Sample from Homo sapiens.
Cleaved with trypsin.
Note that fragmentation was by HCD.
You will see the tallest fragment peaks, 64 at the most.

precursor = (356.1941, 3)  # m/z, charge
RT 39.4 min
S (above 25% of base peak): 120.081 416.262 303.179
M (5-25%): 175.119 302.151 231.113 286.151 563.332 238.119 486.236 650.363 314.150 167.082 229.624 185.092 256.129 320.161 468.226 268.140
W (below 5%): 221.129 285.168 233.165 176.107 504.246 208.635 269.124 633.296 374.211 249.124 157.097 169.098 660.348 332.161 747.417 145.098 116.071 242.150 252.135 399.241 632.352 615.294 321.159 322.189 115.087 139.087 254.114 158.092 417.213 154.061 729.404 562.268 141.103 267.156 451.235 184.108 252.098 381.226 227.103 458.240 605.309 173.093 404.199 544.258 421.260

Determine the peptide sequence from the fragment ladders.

A neutral mass of 1065.560 Da follows from the precursor at m/z 356.1941 with charge 3+.

y series, C-terminal residue first, counted from water plus a proton (19.018):
y1 175.119: +156.101 = R
y2 303.179: +128.060 = Q
y3 416.262: +113.083 = L/I
y4 563.332: +147.070 = F
y5 650.363: +87.031 = S
y6 747.417: +97.054 = P
Last y -> MH+ (whole peptide): 319.15 = maybe R + Y; order not shown

Start at 1.007 (a proton) and follow the b series from the N-terminus:
b2 249.124: +248.117 = maybe F + T; order not shown
b3 320.161: +71.037 = A
b4 417.213: +97.052 = P
b5 504.246: +87.033 = S

Combined: [gap 248.117]APSFLQR. These steps give only the mass of each gap. Each L may be isoleucine.

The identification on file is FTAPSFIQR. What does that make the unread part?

FT accounts for the 248.117 gap (calc. 248.116).
Peptide mass: 1065.561 Da (calculated).

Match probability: 99%
Ions assigned:
m/z 120.081: imm(F)
m/z 141.103: int AP-28
m/z 145.098: int TA-28
m/z 157.097: int PS-28
m/z 158.092: y1-17
m/z 167.082: int PS-18
m/z 169.098: int AP
m/z 173.093: int TA
m/z 175.119: y1
m/z 185.092: int PS
m/z 208.635: y3^2+
m/z 221.129: a2
m/z 231.113: b2-18
m/z 238.119: int APS-18
m/z 242.150: int IQ
m/z 249.124: b2
m/z 256.129: int APS
m/z 285.168: y2-18
m/z 286.151: y2-17
m/z 302.151: b3-18
m/z 303.179: y2
m/z 314.150: int PSF-18
m/z 320.161: b3
m/z 332.161: int PSF
m/z 374.211: y6^2+
m/z 416.262: y3
m/z 417.213: b4
m/z 486.236: b5-18
m/z 504.246: b5
m/z 563.332: y4
m/z 632.352: y5-18
m/z 650.363: y5
m/z 729.404: y6-18
m/z 747.417: y6